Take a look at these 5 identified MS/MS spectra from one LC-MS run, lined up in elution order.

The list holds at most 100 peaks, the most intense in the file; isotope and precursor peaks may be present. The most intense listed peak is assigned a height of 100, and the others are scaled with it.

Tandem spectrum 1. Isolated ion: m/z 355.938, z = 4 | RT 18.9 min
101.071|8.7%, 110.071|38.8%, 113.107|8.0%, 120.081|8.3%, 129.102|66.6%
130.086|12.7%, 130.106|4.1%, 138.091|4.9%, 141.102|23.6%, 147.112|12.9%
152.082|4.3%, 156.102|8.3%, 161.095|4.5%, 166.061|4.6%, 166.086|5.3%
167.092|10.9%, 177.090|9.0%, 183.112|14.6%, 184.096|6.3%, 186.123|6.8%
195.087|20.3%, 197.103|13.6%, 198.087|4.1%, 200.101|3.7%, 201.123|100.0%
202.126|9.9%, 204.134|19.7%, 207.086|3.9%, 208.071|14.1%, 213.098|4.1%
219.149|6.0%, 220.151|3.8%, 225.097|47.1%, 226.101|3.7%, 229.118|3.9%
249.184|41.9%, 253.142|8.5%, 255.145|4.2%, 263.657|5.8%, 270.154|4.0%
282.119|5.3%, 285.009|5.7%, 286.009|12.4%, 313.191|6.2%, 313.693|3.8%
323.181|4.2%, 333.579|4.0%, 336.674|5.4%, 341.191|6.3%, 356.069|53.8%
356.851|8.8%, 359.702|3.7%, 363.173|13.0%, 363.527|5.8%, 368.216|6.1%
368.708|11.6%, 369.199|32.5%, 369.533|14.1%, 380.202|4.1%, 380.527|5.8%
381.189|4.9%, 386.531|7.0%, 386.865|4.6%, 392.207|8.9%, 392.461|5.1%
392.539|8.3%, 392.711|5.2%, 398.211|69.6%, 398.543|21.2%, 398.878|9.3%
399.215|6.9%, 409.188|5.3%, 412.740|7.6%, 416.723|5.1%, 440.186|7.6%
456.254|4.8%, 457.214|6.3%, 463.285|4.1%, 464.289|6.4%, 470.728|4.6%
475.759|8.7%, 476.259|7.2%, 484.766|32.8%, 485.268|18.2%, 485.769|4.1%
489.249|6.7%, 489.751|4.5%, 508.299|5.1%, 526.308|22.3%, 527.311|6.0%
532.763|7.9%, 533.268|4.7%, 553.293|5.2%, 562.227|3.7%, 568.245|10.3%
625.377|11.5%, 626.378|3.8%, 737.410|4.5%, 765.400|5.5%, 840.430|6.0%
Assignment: DLSHGSAQVKGHGK
Chance of being right: 99%
Modified residues: none | Intensity explained: 59%
Matched peaks:
y(1) 147.112
y(2) 204.134
y(3) 341.191
y(4) 398.211
y(5) 526.308
y(5)²⁺ 263.657
y(6) 625.377
y(6)²⁺ 313.191
y(8)²⁺ 412.740
y(9)²⁺ 456.254
y(10)²⁺ 484.766
y(11)²⁺ 553.293
y(11)³⁺ 369.199
b(2) 229.118
y(1)-H2O 129.102
y(1)-NH3 130.086
y(2)-H2O 186.123
y(3)-H2O 323.181
y(4)-H2O 380.202
y(4)-NH3 381.189
y(5)-NH3²⁺ 255.145
y(7)-NH3²⁺ 368.708
y(10)-H2O²⁺ 475.759
a(2) 201.123
internal HG-CO 167.092
internal HG 195.087
internal SH-CO 197.103
internal AQ 200.101
internal SH-H2O 207.086
internal SH 225.097
internal SHG 282.119
Imm-Q 101.071
Imm-H 110.071
y(1)-H2O isotope 130.106
a(2) isotope 202.126
internal SH isotope 226.101
y(6)²⁺ isotope 313.693
y(11)³⁺ isotope 369.533
y(4) isotope 399.215
y(10)-H2O²⁺ isotope 476.259
y(10)²⁺ isotope 485.268
y(10)²⁺ 2nd isotope 485.769
y(5) isotope 527.311
y(6) isotope 626.378

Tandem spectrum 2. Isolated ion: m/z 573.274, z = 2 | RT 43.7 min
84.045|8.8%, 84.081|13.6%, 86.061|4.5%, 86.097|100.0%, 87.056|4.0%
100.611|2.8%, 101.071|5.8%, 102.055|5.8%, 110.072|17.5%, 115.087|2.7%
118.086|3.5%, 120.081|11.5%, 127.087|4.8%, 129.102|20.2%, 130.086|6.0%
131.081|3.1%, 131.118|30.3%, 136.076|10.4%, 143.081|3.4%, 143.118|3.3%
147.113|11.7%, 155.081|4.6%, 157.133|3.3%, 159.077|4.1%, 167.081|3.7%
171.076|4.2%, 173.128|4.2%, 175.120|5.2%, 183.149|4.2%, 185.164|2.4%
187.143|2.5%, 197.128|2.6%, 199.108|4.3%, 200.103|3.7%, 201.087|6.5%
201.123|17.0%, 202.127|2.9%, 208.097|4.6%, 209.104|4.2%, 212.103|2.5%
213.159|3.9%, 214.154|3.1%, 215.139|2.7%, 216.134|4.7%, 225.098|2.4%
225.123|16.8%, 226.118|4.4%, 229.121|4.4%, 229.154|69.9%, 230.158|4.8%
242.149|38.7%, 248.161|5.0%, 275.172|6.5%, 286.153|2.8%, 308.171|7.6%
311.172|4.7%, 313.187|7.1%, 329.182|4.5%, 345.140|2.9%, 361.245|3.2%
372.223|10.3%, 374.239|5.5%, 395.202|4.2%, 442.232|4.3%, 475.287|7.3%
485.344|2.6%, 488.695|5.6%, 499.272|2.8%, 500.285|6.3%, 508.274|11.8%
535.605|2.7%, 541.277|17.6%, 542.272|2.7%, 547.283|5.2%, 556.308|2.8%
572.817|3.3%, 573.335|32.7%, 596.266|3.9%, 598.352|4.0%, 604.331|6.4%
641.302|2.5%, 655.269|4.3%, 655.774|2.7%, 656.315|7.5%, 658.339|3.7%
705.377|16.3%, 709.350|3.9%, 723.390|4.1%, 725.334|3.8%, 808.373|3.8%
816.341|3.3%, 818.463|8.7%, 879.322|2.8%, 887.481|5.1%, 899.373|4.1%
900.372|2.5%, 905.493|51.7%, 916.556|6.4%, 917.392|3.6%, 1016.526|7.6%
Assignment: VAHSFNC[Carbamidomethyl]TPI
Chance of being right: 98%
Modified residues: carbamidomethylation on C7 | Intensity explained: 29%
Matched peaks:
y(2) 229.154
b(3) 308.171
b(4) 395.202
b(5) 542.272
b(6) 656.315
b(7) 816.341
b(8) 917.392
b(8)-H2O 899.373
a(2) 143.118
Imm-L/I 86.097
Imm-N 87.056
Imm-H 110.072
Imm-F 120.081
y(2) isotope 230.158
b(8)-H2O isotope 900.372

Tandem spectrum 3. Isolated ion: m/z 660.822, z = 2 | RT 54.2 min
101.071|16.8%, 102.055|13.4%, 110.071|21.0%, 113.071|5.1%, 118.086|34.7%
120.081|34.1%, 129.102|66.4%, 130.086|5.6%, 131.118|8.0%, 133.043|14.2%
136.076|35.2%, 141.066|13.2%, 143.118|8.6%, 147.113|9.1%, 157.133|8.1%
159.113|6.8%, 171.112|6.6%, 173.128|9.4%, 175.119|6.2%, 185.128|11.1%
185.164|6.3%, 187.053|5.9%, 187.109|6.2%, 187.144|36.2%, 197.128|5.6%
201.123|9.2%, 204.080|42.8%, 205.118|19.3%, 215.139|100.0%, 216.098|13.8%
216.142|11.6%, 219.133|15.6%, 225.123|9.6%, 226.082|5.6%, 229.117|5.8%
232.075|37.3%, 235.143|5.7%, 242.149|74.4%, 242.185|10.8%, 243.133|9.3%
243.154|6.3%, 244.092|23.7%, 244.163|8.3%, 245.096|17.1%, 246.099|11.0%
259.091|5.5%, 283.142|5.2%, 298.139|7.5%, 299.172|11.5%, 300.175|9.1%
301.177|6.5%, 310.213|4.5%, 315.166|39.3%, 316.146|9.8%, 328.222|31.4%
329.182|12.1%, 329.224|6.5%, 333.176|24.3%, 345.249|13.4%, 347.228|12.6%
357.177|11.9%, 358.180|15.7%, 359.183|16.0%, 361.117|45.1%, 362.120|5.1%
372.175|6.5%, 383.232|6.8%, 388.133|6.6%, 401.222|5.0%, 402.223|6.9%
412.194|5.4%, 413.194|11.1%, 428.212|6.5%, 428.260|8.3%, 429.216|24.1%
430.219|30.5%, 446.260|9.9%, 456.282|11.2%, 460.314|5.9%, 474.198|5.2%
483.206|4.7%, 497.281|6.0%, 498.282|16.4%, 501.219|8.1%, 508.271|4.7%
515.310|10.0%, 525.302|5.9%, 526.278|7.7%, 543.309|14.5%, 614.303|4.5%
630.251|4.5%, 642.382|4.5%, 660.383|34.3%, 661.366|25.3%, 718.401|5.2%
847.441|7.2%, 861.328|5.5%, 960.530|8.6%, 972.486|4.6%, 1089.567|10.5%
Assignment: C[Carbamidomethyl]AELEEELKTV
Chance of being right: 99%
Modified residues: carbamidomethylation on C1 | Intensity explained: 19%
Matched peaks:
y(1) 118.086
y(2) 219.133
y(3) 347.228
y(4) 460.314
y(6) 718.401
y(7) 847.441
y(8) 960.530
y(9) 1089.567
b(2) 232.075
b(3) 361.117
b(4) 474.198
b(7) 861.328
y(2)-H2O 201.123
a(1) 133.043
a(2) 204.080
Imm-E 102.055
b(3) isotope 362.120

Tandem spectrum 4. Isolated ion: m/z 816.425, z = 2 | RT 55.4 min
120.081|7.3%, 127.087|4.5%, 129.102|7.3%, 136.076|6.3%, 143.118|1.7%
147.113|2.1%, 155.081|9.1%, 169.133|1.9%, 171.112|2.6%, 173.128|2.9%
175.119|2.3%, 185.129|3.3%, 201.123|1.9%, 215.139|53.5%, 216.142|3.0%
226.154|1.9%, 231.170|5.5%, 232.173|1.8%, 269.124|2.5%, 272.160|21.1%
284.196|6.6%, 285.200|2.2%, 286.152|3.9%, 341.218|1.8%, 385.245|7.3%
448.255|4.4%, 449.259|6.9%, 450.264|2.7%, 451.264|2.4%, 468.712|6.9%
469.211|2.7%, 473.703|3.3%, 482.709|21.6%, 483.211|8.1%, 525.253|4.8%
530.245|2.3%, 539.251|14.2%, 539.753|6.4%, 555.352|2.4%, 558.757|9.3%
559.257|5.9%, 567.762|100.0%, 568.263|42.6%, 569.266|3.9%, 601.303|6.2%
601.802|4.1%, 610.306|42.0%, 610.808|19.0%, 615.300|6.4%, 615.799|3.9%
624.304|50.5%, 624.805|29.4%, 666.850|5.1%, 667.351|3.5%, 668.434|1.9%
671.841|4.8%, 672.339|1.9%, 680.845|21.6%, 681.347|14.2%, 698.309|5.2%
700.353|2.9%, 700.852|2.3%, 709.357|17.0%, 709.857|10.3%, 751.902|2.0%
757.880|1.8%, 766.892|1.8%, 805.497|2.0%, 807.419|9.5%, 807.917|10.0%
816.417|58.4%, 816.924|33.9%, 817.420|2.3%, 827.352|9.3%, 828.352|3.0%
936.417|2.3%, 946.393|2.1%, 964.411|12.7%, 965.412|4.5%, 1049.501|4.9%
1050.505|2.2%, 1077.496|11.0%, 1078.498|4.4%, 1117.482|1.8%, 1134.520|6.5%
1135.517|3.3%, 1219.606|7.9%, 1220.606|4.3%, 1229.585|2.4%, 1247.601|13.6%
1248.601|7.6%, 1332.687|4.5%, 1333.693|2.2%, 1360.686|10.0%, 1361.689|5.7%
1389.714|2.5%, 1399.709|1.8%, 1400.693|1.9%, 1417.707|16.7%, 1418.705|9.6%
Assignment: ERGPEEEHLGILGPV
Chance of being right: 99%
Modified residues: none | Intensity explained: 83%
Matched peaks:
y(2) 215.139
y(3) 272.160
y(4) 385.245
y(6) 555.352
y(7) 668.434
y(8) 805.497
y(14)²⁺ 751.902
b(2) 286.152
b(6) 698.309
b(7) 827.352
b(8) 964.411
b(8)²⁺ 482.709
b(9) 1077.496
b(9)²⁺ 539.251
b(10) 1134.520
b(10)²⁺ 567.762
b(11) 1247.601
b(11)²⁺ 624.304
b(12) 1360.686
b(12)²⁺ 680.845
b(13) 1417.707
b(13)²⁺ 709.357
b(14)²⁺ 757.880
b(2)-NH3 269.124
b(8)-H2O 946.393
b(8)-H2O²⁺ 473.703
b(9)-H2O²⁺ 530.245
b(10)-NH3 1117.482
b(10)-H2O²⁺ 558.757
b(11)-H2O 1229.585
b(11)-H2O²⁺ 615.300
b(12)-H2O²⁺ 671.841
b(13)-H2O²⁺ 700.353
a(8) 936.417
a(9) 1049.501
a(11) 1219.606
a(12) 1332.687
a(13) 1389.714
parent-H2O²⁺ 807.419
parent²⁺ 816.417
internal GP-CO 127.087
internal LG-CO 143.118
internal GP 155.081
internal LG 171.112
internal LGI 284.196
internal GILG 341.218
y(2) isotope 216.142
internal LGI isotope 285.200
b(8)²⁺ isotope 483.211
b(9)²⁺ isotope 539.753
b(10)-H2O²⁺ isotope 559.257
b(10)²⁺ isotope 568.263
b(11)-H2O²⁺ isotope 615.799
b(11)²⁺ isotope 624.805
b(12)-H2O²⁺ isotope 672.339
b(12)²⁺ isotope 681.347
b(13)-H2O²⁺ isotope 700.852
b(13)²⁺ isotope 709.857
parent-H2O²⁺ isotope 807.917
parent²⁺ isotope 816.924
parent²⁺ 2nd isotope 817.420
b(7) isotope 828.352
b(8) isotope 965.412
a(9) isotope 1050.505
b(9) isotope 1078.498
b(10) isotope 1135.517
a(11) isotope 1220.606
b(11) isotope 1248.601
a(12) isotope 1333.693
b(12) isotope 1361.689
b(13) isotope 1418.705

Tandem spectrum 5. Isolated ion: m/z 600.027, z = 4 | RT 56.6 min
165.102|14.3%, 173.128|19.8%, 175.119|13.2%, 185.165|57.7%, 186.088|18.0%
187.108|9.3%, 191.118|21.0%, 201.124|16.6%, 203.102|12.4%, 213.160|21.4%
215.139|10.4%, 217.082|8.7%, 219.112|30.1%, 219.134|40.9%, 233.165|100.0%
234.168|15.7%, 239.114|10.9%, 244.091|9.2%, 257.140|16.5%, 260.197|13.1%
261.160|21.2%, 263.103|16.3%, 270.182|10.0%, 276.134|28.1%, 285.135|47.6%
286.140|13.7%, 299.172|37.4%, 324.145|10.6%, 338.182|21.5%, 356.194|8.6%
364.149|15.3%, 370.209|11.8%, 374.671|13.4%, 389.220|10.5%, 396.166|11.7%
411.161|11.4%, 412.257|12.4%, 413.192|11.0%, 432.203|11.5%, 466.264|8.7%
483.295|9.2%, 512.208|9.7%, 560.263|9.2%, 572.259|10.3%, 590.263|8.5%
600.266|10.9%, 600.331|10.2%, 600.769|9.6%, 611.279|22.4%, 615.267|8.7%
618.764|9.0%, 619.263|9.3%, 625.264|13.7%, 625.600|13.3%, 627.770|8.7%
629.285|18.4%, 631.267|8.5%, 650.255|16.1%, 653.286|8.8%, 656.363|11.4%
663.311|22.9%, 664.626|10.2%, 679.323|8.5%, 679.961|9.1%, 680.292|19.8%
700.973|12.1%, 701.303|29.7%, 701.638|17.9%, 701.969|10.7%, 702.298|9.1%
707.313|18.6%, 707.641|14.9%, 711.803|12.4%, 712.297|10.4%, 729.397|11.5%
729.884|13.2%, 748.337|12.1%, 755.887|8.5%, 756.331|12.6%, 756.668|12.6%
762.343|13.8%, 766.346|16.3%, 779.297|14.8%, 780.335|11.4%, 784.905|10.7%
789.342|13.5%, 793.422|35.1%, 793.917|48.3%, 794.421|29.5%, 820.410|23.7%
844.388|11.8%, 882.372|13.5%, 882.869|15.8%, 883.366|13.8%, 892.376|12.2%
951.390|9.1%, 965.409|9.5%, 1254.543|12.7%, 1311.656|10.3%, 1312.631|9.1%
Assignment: LFQFHFHWGSTNEHGSEHTV
Chance of being right: 99%
Modified residues: none | Intensity explained: 29%
Matched peaks:
y(2) 219.134
y(3) 356.194
y(5) 572.259
y(6) 629.285
y(7) 766.346
y(12) 1254.543
y(12)²⁺ 627.770
y(14)²⁺ 789.342
b(2) 261.160
b(3) 389.220
b(6) 820.410
b(14)³⁺ 590.263
y(2)-H2O 201.124
y(3)-H2O 338.182
y(6)-H2O 611.279
y(7)-H2O 748.337
y(7)-H2O²⁺ 374.671
y(12)-H2O²⁺ 618.764
y(12)-NH3²⁺ 619.263
y(13)-H2O²⁺ 711.803
y(14)-H2O²⁺ 780.335
a(2) 233.165
internal EHGS 411.161
internal QFH 413.192
internal FHF 432.203
internal FQFH 560.263
a(2) isotope 234.168

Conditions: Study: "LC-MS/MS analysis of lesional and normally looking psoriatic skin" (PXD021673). Sample: Homo sapiens. Sample details: material: healthy skin; clinical group: healthy volunteer. The peptides result from digestion with trypsin. Instrument used: Q Exactive. Fragmentation used: HCD.